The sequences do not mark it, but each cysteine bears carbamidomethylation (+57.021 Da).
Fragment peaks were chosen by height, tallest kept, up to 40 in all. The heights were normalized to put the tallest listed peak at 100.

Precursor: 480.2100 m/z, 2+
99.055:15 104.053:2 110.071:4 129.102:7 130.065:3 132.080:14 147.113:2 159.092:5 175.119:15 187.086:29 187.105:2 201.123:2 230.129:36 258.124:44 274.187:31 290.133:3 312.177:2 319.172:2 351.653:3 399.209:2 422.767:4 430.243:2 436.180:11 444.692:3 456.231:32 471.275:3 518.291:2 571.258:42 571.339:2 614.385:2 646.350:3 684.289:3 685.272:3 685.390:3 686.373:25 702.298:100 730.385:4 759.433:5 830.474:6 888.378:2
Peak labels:
mz,ion
104.053,imm M
110.071,imm H
159.092,imm W
175.119,y1
230.129,a2
258.124,b2
312.177,y2
351.653,y6(2+)
399.209,y3
436.180,y7-NH3(2+)
444.692,y7(2+)
456.231,y4
571.258,y5
684.289,y6-H2O
685.272,y6-NH3
702.298,y6
888.378,y7
Likeliest peptide: AWMDGSHR
Match confidence: 99%
Alternatives: none
Modified residues: none
Chemical formula: C40H58N14O12S
Theoretical neutral mass: 958.4079 Da
Precursor error: -2.6 ppm
Backbone bonds with an ion: 7 of 7
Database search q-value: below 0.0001
Protein match: Prolow-density lipoprotein receptor-related protein 1 (LRP1, Q07954)
Protein positions: 682-689
Neutral mass: 958.405 Da
Residues whose order the peaks leave open: none

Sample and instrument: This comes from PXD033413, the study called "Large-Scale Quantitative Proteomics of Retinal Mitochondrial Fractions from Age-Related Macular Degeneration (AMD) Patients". Derived from Homo sapiens. The sample: material: retinal pigment epithelium, organelle-enriched fraction; clinical group: early AMD (Minnesota Grading System stage 2). Peptides were generated by digestion with trypsin. Mass spectrometer used: Orbitrap Fusion Lumos.